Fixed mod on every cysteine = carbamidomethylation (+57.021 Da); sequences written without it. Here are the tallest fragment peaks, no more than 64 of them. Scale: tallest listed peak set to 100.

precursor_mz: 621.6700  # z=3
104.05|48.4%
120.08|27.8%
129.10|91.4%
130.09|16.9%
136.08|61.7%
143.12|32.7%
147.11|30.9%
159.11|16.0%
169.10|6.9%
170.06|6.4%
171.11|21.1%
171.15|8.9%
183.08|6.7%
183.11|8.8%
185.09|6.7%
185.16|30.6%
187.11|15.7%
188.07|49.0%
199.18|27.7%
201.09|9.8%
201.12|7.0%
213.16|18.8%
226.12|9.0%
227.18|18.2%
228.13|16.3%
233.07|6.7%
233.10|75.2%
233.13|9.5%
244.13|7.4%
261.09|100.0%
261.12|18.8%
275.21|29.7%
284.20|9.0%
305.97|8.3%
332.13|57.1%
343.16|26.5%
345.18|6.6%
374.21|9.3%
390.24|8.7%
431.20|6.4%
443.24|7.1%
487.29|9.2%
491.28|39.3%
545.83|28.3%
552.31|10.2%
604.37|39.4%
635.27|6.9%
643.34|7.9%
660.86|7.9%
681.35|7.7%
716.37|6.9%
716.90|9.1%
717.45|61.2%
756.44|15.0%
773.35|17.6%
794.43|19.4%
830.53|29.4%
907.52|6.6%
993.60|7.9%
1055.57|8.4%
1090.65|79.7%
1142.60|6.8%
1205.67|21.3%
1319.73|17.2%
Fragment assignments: 147.11: y1 +K, 275.21: y2 +K, 390.24: y3 +D, 491.28: y4 +T, 604.37: y5 +I, 717.45: y6 +L, 830.53: y7 +I, 993.60: y8 +Y, 1090.65: y9 +P, 545.83: y9 2+, 1205.67: y10 +D, 1319.73: y11 +N, 716.90: y12 2+ +L, 261.09: b2 +ME, 332.13: b3 +A, 431.20: b4 +V, 773.35: b7 +LND, 129.10: y1-H2O, 130.09: y1-NH3, 187.11: y3-NH3 2+, 233.10: a2, 143.12: internal AV-CO, 171.11: internal AV, 183.08: internal EA-H2O, 185.16: internal VL-CO, 199.18: internal IL-CO, 201.09: internal EA, 213.16: internal VL, 227.18: internal IL, 228.13: internal LN, 244.13: internal DK, 261.12: internal PY, 284.20: internal AVL, 343.16: internal LND, 345.18: internal TDK, 374.21: internal PYI, 487.29: internal PYIL, 104.05: M immonium, 136.08: Y immonium
Suggested sequence: MEAVLNDPYILITDKK
ID confidence: 99%
Modified residues: none | Formula: C84H139N19O26S | Matched intensity: 80% | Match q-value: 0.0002 | Organism: Clostridioides difficile

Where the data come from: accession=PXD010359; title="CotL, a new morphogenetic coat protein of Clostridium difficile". organism=Clostridioides difficile 630. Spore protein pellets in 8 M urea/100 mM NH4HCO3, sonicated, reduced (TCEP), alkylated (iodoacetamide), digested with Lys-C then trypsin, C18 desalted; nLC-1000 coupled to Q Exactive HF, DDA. Enzyme used for proteolysis: trypsin. Mass spectrometer Q Exactive HF, fragmentation HCD.